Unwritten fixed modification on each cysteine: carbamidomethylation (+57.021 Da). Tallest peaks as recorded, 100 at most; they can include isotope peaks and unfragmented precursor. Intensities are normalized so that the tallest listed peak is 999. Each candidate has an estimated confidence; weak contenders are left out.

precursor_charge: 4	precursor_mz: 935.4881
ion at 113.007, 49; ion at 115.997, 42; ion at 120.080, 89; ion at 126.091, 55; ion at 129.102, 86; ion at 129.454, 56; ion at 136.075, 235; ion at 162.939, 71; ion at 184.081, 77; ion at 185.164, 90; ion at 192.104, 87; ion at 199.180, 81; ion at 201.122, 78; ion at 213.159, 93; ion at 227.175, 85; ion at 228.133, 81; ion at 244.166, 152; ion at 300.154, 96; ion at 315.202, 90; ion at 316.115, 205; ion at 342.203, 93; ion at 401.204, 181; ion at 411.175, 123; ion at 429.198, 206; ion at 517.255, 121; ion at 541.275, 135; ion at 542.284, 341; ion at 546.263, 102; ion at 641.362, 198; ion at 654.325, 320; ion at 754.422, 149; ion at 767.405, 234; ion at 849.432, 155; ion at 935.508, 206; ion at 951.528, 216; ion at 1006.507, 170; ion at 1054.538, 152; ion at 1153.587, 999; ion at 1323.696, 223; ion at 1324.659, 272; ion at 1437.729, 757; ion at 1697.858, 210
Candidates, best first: {"EADLIVLGPGSLYTSVISNLCVNGISDALIHSDAPK": "90%"}
PTMs: only the fixed ones
Matched intensity: 71%
Bonds covered: 13 of 35
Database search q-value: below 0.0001
Neutral mass: 3737.923 Da
Residues whose order the peaks leave open: E1-D3, L7-V22, G24-I25, S26-D27, A28-L29, S32-D33, P35-K36
Peak labels: 1153.587 y11; 1437.729 y14; 542.284 b5; 654.325 y6; 136.075 Imm-Y; 767.405 y7; 1323.696 y13; 951.528 y9; 429.198 b4; 316.115 b3; 641.362 b6; 401.204 a4; 244.166 y2; 517.255 y5; 300.154 ADL internal; 342.203 DLI internal; 213.159 IV internal; 315.202 y3; 185.164 IV-CO internal; 129.102 y1-H2O; 227.175 LI internal; 199.180 LI-CO internal; 228.133 NL internal; 201.122 SL internal

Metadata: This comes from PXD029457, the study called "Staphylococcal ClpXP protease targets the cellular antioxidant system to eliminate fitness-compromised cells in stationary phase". Species of origin: Staphylococcus aureus. Digestion of the proteins employed trypsin. Which instrument? Orbitrap Fusion Lumos.